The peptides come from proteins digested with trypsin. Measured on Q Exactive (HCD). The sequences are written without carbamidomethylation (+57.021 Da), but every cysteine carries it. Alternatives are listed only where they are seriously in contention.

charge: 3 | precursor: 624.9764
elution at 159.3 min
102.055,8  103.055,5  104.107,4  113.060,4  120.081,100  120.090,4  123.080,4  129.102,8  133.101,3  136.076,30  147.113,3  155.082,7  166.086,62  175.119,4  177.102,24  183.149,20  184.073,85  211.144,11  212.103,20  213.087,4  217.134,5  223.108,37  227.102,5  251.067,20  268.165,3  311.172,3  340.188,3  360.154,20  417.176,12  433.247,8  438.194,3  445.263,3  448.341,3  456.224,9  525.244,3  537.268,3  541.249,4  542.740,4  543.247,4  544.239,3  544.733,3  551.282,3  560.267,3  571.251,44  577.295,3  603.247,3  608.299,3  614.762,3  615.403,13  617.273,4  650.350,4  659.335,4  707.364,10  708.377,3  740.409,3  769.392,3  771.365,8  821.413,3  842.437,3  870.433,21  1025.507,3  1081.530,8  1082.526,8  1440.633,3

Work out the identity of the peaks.
* 166.09 = y(1) +F
* 223.11 = y(2) +G
* 433.25 = y(4) +PL
* 311.17 = b(3) +VPN
* 537.27 = b(5) +PE
* 650.35 = b(6) +L
* 870.43 = b(8) +GY
* 1081.53 = b(11) +PGG
* 842.44 = a(8)
* 212.10 = internal PGG
* 268.17 = internal PLG
* 340.19 = internal PEL
* 360.15 = internal PFD
* 417.18 = internal GPFD
* 438.19 = internal PNPE
* 456.22 = internal PGGPF
* 551.28 = internal PNPEL
* 560.27 = internal PELGY
* 571.25 = internal PGGPFD
* 608.30 = internal PNPELG
* 102.06 = E immonium
* 120.08 = F immonium
* 136.08 = Y immonium
* 1082.53 = b(11) M+1

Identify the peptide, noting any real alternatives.
  VPNPELGYPGGPFDPLGF | confident, 99%

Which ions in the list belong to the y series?
y1, y2 and y4.

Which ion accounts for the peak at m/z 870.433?
The signal at m/z 870.433 corresponds to b(8), namely the first 8 residues (VPNPELGY), charge 1+.

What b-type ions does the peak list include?
b3, b5, b6, b8 and b11.

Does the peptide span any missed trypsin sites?
No missed cleavages.